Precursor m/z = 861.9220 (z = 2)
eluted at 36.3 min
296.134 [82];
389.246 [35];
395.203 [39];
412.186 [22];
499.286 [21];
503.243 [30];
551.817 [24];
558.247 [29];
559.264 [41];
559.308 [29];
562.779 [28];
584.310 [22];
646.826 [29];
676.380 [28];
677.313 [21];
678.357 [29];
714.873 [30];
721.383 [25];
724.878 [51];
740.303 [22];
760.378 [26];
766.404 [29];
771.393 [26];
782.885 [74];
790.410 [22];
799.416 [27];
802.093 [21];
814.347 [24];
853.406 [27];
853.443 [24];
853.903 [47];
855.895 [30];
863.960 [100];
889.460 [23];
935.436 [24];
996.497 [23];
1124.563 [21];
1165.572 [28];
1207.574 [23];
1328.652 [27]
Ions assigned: 296.13 b3; 389.25 y3; 395.20 b4; 503.24 b9 2+; 771.39 b7; 782.89 y13 2+; 853.41 precursor-NH3 2+; 853.90 precursor-NH3 2+ iso1; 935.44 y8-NH3; 1165.57 y10; 1328.65 y11
Candidates:
  SAHVYVNYAEAEIEK (0.99)
Modified residues: none | Cleavages seen: 7 of 14 | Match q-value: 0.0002 | Residues whose order the peaks leave open: S1-A2, V6-N7, Y8-A9, E10-E12, I13-K15

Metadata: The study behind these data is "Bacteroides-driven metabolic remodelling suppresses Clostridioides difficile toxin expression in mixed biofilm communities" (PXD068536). The sample originates from Phocaeicola dorei CL02T00C15. Experimental condition: strain: CL02T00C15; medium: SAB+ broth. Proteins were digested with trypsin. Measurements were performed with timsTOF Pro as the instrument.